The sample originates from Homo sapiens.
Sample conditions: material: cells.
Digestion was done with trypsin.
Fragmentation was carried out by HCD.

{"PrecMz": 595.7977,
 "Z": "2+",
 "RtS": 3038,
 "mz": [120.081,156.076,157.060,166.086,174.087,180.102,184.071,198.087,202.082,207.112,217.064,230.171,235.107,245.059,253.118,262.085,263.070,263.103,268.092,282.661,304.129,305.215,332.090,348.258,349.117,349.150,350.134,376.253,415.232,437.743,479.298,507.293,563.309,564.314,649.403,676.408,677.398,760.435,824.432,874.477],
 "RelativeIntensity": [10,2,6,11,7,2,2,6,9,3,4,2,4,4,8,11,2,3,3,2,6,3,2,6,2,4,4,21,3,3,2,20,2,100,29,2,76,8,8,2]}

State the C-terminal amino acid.
F, phenylalanine.

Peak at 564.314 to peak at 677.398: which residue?
That is a gap of 113.084, so it matches leucine or isoleucine (L/I) (residue mass 113.084).

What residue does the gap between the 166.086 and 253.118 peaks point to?
Measured gap 87.032 versus residue mass 87.032: a match to serine (S).

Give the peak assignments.
120.081: imm(F); 166.086: y(1); 174.087: int(NS-CO); 184.071: int(NS-H2O); 202.082: int(NS); 235.107: y(2)-H2O; 253.118: y(2); 262.085: int(M(ox)N); 305.215: whole tag; 348.258: a(1); 349.117: int(M(ox)NS); 349.150: y(3)-H2O; 350.134: y(3)-NH3; 376.253: b(1); 479.298: a(2); 507.293: b(2); 564.314: b(3); 649.403: a(4); 677.398: b(4); 760.435: b(5)-CH4SO; 824.432: b(5); 874.477: b(6)-CH4SO

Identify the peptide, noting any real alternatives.
(tmtpro)-AMGIM(ox)NSF
Posterior probability: 0.99
Other candidates: n/a

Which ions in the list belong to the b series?
b1, b2, b3, b4 and b5.